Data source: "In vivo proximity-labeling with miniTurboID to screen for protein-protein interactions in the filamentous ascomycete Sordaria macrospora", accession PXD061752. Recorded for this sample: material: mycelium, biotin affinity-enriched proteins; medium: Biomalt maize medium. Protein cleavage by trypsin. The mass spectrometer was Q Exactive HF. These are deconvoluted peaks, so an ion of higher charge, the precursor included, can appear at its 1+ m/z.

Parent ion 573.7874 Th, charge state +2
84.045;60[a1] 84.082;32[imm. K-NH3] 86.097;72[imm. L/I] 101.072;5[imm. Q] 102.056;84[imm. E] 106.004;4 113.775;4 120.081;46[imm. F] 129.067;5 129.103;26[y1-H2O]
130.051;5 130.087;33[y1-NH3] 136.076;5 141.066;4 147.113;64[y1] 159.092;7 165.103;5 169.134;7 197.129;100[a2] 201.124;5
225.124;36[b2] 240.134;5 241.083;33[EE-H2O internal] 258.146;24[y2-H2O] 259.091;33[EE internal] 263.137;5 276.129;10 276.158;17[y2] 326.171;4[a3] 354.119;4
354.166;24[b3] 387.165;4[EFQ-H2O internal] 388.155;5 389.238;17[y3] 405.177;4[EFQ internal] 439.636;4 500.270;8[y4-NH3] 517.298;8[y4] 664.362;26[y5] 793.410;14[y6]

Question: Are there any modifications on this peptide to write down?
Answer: Yes, list cyclisation to pyroglutamate on the N-terminus.

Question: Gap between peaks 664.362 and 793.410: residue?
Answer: That is a gap of 129.048, so it matches glutamate (E) (residue mass 129.043).

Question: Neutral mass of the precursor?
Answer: The value is 1145.560 Da, the product of (m/z − 1.00728) and 2.

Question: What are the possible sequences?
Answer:
1) (pyro)-QLEEFQLEK | 0.99

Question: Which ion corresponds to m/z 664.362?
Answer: The signal at m/z 664.362 corresponds to y5, namely the last 5 residues (FQLEK), charge 1+.

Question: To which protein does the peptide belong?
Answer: Ubiquitin-like domain-containing protein (SMACR_08350, A0A8S8ZIZ5), residues 315 to 323.